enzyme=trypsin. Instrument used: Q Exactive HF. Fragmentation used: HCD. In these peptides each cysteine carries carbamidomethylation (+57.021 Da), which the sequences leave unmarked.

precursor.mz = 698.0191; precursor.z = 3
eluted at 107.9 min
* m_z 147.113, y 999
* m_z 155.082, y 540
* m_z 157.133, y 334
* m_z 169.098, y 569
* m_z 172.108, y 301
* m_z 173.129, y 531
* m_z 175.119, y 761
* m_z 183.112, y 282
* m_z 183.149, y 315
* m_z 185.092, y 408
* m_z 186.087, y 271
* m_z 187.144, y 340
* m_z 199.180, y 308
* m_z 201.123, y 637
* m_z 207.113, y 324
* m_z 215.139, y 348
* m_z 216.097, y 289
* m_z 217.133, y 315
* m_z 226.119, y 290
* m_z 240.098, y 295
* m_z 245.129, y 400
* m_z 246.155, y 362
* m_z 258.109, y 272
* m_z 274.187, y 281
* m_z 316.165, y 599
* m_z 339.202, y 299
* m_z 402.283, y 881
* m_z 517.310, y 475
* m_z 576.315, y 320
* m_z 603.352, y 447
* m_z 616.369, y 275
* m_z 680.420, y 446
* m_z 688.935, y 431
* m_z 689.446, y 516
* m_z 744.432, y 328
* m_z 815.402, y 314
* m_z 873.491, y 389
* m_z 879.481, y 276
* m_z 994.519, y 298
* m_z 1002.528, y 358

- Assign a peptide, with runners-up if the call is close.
  FPAFLEEQQEEQVDVRK
Confidence in the match: 99%

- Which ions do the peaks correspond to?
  [(147.113, "y1"), (217.133, "a2"), (245.129, "b2"), (316.165, "b3"), (402.283, "y3"), (517.310, "y4"), (576.315, "b5"), (616.369, "y5"), (744.432, "y6"), (815.402, "y13 2+"), (873.491, "y7"), (1002.528, "y8")]

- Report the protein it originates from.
  dolichyl-P-Man:Man5GlcNAc2-PP-dolichol alpha-1,3-mannosyltransferase (algn-3, E5QCI3, Caenorhabditis elegans), residues 449 to 465.

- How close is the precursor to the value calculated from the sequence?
  The m/z calculates to 698.0164, so the error is +3.9 ppm.

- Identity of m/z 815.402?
  The peak at m/z 815.402 is assigned to y13 2+, which represents the last 13 residues (LEEQQEEQVDVRK), charge 2+.